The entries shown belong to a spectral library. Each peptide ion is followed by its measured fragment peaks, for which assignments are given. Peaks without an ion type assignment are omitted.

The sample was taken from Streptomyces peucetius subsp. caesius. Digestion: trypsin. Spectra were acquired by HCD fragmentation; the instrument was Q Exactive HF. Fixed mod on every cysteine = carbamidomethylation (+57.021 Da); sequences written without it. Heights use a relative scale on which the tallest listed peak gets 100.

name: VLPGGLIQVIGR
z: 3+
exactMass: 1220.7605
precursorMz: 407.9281
masses: [86.097, 101.071, 155.082, 175.119, 185.165, 212.103, 213.162, 232.140, 325.187, 327.215, 345.224, 424.252, 444.290, 555.327, 572.352, 685.430, 912.561]
heights: [100, 14, 16, 19, 55, 29, 15, 29, 37, 12, 36, 14, 42, 17, 27, 18, 21]
label: ["immonium L/I", "immonium Q", "internal PG", "y(1)", "a(2)", "internal PGG", "b(2)", "y(2)", "internal LPGG", "y(3)-H2O", "y(3)", "b(5)", "y(4)", "y(5)-NH3", "y(5)", "y(6)", "y(9)"]
Estimated probability: 99%

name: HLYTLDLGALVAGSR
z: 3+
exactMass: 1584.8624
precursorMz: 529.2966
masses: [110.072, 136.076, 143.118, 157.134, 158.093, 171.113, 175.119, 185.129, 185.165, 201.124, 213.159, 223.155, 229.118, 242.150, 245.126, 251.151, 284.197, 302.146, 319.173, 373.185, 390.210, 396.203, 414.213, 428.732, 457.241, 489.279, 497.250, 515.262, 602.362, 610.339, 628.344, 725.360, 730.421, 743.373, 895.461, 913.479, 956.516, 966.501, 984.518, 1097.601]
heights: [27, 5, 17, 11, 15, 9, 36, 6, 14, 12, 7, 13, 5, 12, 7, 37, 5, 10, 48, 10, 100, 15, 9, 5, 14, 95, 9, 7, 37, 5, 8, 6, 35, 54, 6, 27, 6, 5, 42, 6]
label: ["immonium H", "immonium Y", "internal LG-CO", "internal AL-CO", "y(1)-NH3", "internal LG", "y(1)", "internal AL", "internal LV-CO", "internal LD-CO", "internal LV", "a(2)", "internal LD", "internal LGA", "y(2)-NH3", "b(2)", "internal ALV", "y(3)-NH3", "y(3)", "y(4)-NH3", "y(4)", "b(3)-H2O", "b(3)", "b(7)²⁺", "b(8)²⁺", "y(5)", "b(4)-H2O", "b(4)", "y(6)", "b(5)-H2O", "b(5)", "b(6)-H2O", "y(8)", "b(6)", "b(8)-H2O", "b(8)", "a(9)", "b(9)-H2O", "b(9)", "b(10)"]
Estimated probability: 99%

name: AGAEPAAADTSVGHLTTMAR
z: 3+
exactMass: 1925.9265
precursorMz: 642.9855
masses: [141.102, 143.082, 159.076, 169.098, 175.119, 187.071, 200.103, 201.087, 227.102, 240.134, 246.157, 258.109, 301.150, 311.172, 329.146, 377.197, 426.197, 478.243, 579.294, 587.304, 644.827, 680.337, 692.373, 715.854, 751.371, 799.904, 829.434, 886.457, 985.518, 1072.563, 1173.593, 1288.624, 1359.670]
heights: [62, 15, 16, 72, 68, 20, 100, 51, 11, 71, 16, 41, 23, 26, 27, 12, 27, 11, 56, 20, 21, 20, 45, 26, 27, 57, 33, 100, 35, 73, 40, 35, 19]
label: ["internal PA-CO", "internal AA", "internal AD-CO", "internal PA", "y(1)", "internal AD", "b(3)", "internal AE", "internal EP", "internal PAA", "y(2)", "internal GAE", "a(4)", "internal PAAA", "b(4)", "y(3)", "b(5)", "y(4)", "y(5)", "y(11)²⁺", "y(12)²⁺", "y(13)²⁺", "y(6)", "y(14)²⁺", "y(15)²⁺", "y(16)²⁺", "y(7)", "y(8)", "y(9)", "y(10)", "y(11)", "y(12)", "y(13)"]
Estimated probability: 99%

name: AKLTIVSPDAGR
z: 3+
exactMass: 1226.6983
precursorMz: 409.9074
masses: [86.097, 129.066, 157.097, 158.092, 175.119, 185.092, 187.145, 197.129, 200.140, 213.088, 215.116, 215.139, 232.141, 258.133, 286.149, 295.214, 301.648, 303.178, 401.182, 414.271, 418.205, 515.255, 527.354, 602.292, 701.359]
heights: [100, 8, 7, 11, 52, 12, 9, 8, 12, 13, 8, 7, 10, 66, 7, 10, 7, 99, 6, 13, 65, 55, 22, 31, 7]
label: ["immonium L/I", "internal AG", "internal SP-CO", "y(1)-NH3", "y(1)", "internal SP", "internal LT-CO", "internal LT-H2O", "b(2)", "internal PD", "y(2)-NH3", "internal LT", "y(2)", "y(5)²⁺", "y(3)-NH3", "b(3)-H2O", "y(6)²⁺", "y(3)", "y(4)-NH3", "b(4)", "y(4)", "y(5)", "b(5)", "y(6)", "y(7)"]
Estimated probability: 99%

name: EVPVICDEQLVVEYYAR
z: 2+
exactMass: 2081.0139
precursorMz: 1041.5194
masses: [158.093, 169.134, 175.119, 197.128, 201.123, 211.107, 229.118, 246.156, 274.122, 308.160, 310.212, 326.170, 405.108, 407.229, 409.219, 425.238, 533.165, 572.281, 585.270, 701.326, 800.394, 899.462, 1012.554, 1251.633, 1269.640, 1526.698, 1544.704, 1657.783]
heights: [6, 85, 25, 100, 20, 6, 16, 11, 9, 11, 24, 12, 7, 11, 14, 8, 8, 30, 10, 34, 45, 38, 28, 10, 28, 8, 81, 35]
label: ["y(1)-NH3", "internal VP-CO", "y(1)", "internal VP", "a(2)", "b(2)-H2O", "b(2)", "y(2)", "internal IC", "b(3)-H2O", "internal PVI", "b(3)", "internal CDE", "b(4)-H2O", "y(3)", "b(4)", "internal CDEQ", "y(4)", "internal PVICD", "y(5)", "y(6)", "y(7)", "y(8)", "y(10)-H2O", "y(10)", "y(12)-H2O", "y(12)", "y(13)"]
Estimated probability: 99%